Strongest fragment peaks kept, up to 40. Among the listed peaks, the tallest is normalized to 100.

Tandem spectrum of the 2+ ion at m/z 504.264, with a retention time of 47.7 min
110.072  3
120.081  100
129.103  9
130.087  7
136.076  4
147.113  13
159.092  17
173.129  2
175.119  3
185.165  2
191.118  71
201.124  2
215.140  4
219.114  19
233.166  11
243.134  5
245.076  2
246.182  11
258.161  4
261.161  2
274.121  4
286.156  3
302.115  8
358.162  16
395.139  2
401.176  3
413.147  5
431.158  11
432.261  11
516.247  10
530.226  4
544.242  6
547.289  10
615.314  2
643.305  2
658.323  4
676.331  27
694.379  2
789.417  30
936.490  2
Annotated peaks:
mz,ion
120.081,immonium F
129.103,y1-H2O
130.087,y1-NH3
147.113,y1
159.092,immonium W
191.118,a2
215.140,internal IE-CO
219.114,b2
233.166,internal FI-CO
243.134,internal IE
245.076,internal ED
246.182,y2
258.161,internal WV-CO
261.161,internal FI
274.121,internal DW-CO
286.156,internal WV
302.115,internal DW
358.162,internal IED
413.147,internal EDW-H2O
431.158,internal EDW
432.261,y3
530.226,internal EDWV
544.242,internal IEDW
547.289,y4
658.323,y5-H2O
676.331,y5
789.417,y6
936.490,y7
Possible identities:
1) AFIEDWVK (prob. 0.99)
Elemental formula: C49H70N10O13
Calculated mass: 1006.5124 Da
Explained intensity: 92%
Bond coverage: 7 of 7
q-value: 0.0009
Cleavage: one end was not made by the enzyme
Residues the ladder does not order: none

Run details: Proteolysis: trypsin. Fragment ions were generated by HCD.